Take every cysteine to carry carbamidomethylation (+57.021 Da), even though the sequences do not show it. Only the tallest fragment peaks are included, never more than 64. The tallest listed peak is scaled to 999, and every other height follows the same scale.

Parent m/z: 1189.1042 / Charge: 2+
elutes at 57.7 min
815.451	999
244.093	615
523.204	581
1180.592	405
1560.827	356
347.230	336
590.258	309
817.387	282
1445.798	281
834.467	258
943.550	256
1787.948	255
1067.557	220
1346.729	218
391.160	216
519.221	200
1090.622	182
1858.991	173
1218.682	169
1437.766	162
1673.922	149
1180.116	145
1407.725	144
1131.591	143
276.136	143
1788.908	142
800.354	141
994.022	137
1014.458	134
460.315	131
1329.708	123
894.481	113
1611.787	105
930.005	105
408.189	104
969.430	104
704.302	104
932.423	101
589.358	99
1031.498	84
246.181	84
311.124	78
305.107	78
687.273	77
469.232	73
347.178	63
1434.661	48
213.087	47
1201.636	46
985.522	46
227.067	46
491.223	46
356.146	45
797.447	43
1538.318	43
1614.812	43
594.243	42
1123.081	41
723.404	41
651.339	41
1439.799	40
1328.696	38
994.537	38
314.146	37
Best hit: DQFQANLDVQQFKPEEITVK (very high, 99%)
Modifications: none | Elemental formula: C106H165N27O35 | Monoisotopic mass: 2376.1961 Da | Precursor error: -1.0 ppm | Explained intensity: 79% | Bond coverage: 17 of 19 | Measured neutral mass: 2376.194 Da
Peak annotations:
b2-NH3 227.067
b2 244.093
y2 246.181
QF internal 276.136
QAN internal 314.146
y3 347.230
PEE internal 356.146
b3 391.160
y4 460.315
PEEI internal 469.232
a4 491.223
b4 519.221
y5 589.358
b5 590.258
b6-NH3 687.273
b6 704.302
y12++ 723.404
y7-H2O 797.447
b7-NH3 800.354
y7 815.451
b7 817.387
y15++ 894.481
y16++ 930.005
b8 932.423
y8 943.550
y17-NH3++ 985.522
y17++ 994.022
b9-NH3 1014.458
b9 1031.498
y18++ 1067.557
y9 1090.622
y19-NH3++ 1123.081
y19++ 1131.591
prec-H2O++ 1180.116
prec-NH3++ 1180.592
y10-NH3 1201.636
y10 1218.682
y11-NH3 1329.708
y11 1346.729
b12 1434.661
y12 1445.798
y13 1560.827
y14 1673.922
y15 1787.948
y16 1858.991

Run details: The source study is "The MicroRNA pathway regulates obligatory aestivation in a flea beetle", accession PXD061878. Organism(s): Psylliodes chrysocephalus. Whole bodies of four females pooled, urea/thiourea extraction, chloroform/methanol precipitation, trypsin digestion in RapiGest, C18 StageTip cleanup; nano-LC reversed phase on Q Exactive HF, data-dependent top-10 HCD, label-free quantification in MaxQuant. The sample: material: whole body, adult females (pool of 4). The enzyme used for digestion was trypsin. Precursors were fragmented using HCD.